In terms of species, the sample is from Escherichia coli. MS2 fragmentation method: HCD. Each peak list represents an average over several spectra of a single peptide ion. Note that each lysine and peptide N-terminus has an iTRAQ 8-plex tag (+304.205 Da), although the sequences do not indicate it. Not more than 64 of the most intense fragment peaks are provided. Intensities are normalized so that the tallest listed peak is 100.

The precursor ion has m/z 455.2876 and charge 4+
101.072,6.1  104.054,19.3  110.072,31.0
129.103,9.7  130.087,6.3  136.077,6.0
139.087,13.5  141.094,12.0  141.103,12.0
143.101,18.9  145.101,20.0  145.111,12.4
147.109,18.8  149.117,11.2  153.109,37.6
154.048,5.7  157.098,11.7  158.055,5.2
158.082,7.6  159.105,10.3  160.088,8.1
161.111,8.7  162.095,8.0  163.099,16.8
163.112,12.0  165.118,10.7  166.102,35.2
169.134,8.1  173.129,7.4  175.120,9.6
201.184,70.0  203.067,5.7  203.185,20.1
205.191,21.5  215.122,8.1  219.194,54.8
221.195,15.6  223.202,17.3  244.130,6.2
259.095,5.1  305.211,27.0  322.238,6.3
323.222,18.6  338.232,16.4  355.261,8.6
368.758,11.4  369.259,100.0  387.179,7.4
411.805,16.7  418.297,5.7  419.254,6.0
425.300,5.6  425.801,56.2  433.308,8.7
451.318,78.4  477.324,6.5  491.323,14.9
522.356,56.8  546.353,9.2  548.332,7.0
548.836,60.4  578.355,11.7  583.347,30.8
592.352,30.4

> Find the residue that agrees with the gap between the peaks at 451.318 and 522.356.
A residue mass of 71.037, that of alanine (A), matches the observed gap of 71.038.

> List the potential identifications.
KLMDSIAK, confident, 99%

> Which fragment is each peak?
451.318 → y1 +K
522.356 → y2 +A
419.254 → y5^2 +DSI
369.259 → b1^2 +K
425.801 → b2^2 +L
491.323 → b3^2 +M
548.836 → b4^2 +D
592.352 → b5^2 +S
433.308 → y1-H2O
583.347 → b5-H2O^2
104.054 → imm(M)
305.211 → whole tag

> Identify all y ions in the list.
y1, y2 and y5.

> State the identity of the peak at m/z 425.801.
m/z 425.801 is b2^2: the first 2 residues (KL), charge 2+.